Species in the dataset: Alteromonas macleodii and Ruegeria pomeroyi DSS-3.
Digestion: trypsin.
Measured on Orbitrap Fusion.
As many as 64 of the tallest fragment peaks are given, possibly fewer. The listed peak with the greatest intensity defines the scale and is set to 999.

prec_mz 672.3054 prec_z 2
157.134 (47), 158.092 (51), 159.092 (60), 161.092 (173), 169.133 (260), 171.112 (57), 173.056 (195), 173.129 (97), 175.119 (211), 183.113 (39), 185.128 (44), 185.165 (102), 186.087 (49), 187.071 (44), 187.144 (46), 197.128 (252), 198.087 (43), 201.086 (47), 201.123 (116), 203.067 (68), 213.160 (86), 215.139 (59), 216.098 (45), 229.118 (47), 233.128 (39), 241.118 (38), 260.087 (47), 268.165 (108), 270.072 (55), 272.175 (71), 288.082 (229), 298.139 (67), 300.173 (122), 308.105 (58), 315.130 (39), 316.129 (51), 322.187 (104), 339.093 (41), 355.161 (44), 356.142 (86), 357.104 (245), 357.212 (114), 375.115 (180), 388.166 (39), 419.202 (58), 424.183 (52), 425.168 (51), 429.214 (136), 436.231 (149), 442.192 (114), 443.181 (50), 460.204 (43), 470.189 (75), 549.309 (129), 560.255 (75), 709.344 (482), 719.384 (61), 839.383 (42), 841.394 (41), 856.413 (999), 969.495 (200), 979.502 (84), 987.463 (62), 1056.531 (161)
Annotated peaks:
158.092: y1-17
173.056: b2
173.129: int(SL-28)
175.119: y1
183.113: int(SL-18)
201.123: int(SL)
203.067: int(DS)
260.087: a3
270.072: b3-18
288.082: b3
308.105: int(FC(cam))
322.187: y2
357.104: b4-18
375.115: b4
388.166: int(C(cam)LN)
419.202: y3-17
436.231: y3
470.189: b5-18
549.309: y4
709.344: y5
839.383: y6-17
856.413: y6
969.495: y7
1056.531: y8
What it could be: {"DGDSLFC(cam)LNFR": "near certain, 99%"}
Mods: carbamidomethylation on C7 | Molecular formula: C58H86N16O19S | Monoisotopic mass: 1342.5976 Da | Mass error: -1.0 ppm | Share of listed intensity explained: 57% | Bond coverage: 9 of 10 | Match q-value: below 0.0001 | Source protein: 2,3-bisphosphoglycerate-independent phosphoglycerate mutase (gpmI, Q5LLW1) | Position in protein: 244-254 | Order taken from the database: D1-G2